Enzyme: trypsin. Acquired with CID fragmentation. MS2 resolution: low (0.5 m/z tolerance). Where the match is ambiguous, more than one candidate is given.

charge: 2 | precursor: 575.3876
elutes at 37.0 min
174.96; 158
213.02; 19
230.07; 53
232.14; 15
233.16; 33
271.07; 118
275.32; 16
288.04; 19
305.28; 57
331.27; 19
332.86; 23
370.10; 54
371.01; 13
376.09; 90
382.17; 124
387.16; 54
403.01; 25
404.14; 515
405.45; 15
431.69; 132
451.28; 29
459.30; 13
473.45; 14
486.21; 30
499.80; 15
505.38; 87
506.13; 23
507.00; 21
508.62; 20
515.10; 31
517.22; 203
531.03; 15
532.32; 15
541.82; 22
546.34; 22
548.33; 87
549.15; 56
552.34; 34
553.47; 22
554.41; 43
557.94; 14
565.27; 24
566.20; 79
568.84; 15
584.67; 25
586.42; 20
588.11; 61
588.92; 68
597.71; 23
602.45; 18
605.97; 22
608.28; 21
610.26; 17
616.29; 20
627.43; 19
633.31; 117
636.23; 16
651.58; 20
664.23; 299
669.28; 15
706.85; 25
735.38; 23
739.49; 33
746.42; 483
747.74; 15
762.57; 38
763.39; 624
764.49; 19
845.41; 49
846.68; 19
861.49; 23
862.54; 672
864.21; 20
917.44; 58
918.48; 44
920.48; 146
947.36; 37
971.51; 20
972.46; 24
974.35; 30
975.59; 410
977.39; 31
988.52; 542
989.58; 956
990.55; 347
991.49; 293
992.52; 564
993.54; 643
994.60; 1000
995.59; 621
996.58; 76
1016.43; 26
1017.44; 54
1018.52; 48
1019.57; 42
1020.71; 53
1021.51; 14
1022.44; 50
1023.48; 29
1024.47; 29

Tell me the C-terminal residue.
R, that is, arginine.

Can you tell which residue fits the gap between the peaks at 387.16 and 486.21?
The peaks are 99.05 apart, matching valine (V) with residue mass 99.07.

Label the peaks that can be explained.
174.96,y1 +R
387.16,y3 +VL
486.21,y4 +V
633.31,y5 +F
746.42,y6 +I
404.14,b1 +[+304.2054]-V
517.22,b2 +I
664.23,b3 +F
763.39,b4 +V
862.54,b5 +V
975.59,b6 +L
271.07,y2-NH3
370.10,y3-NH3
376.09,a1
735.38,a4
371.01,y3-NH3 isotope
764.49,b4 isotope

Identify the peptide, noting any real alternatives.
[+304.2054]-VIFVVLR
Confidence: 0.99
Other contenders: -

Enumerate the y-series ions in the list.
y1, y3, y4, y5 and y6.

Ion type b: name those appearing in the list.
b1, b2, b3, b4, b5 and b6.